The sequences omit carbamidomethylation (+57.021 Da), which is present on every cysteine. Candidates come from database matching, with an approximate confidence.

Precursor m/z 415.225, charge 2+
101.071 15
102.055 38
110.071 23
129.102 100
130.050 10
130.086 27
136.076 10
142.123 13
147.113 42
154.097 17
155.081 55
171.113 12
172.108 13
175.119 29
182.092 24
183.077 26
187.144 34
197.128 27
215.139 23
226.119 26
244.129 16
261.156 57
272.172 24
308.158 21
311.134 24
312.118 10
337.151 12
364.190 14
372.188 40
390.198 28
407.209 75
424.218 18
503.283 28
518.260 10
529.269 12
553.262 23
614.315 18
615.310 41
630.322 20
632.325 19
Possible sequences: {"ITPDQQK": "good"}
Mods: none | Chemical formula: C35H60N10O13 | Calculated mass: 828.4341 Da | Bonds covered: 3 of 6 | Protein match: Ras-related protein Rab-8A (RAB8A, P61006) | Location: 191-197 | Observed mass: 828.435 Da | Order not shown by the fragments: I1-T2, D4-Q6
Marked peaks:
  147.113 y1
  518.260 y4
  615.310 y5
  308.158 y5^2
  215.139 b2
  129.102 y1-H2O
  130.086 y1-NH3
  197.128 b2-H2O
  187.144 a2
  101.071 immonium Q

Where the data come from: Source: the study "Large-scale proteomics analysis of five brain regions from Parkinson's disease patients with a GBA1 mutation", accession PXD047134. Sample: Homo sapiens. Sample conditions: material: brain tissue; clinical group: idiopathic Parkinson's disease. Cleavage enzyme: trypsin. The instrument in this experiment was Q Exactive HF; ions were fragmented by HCD.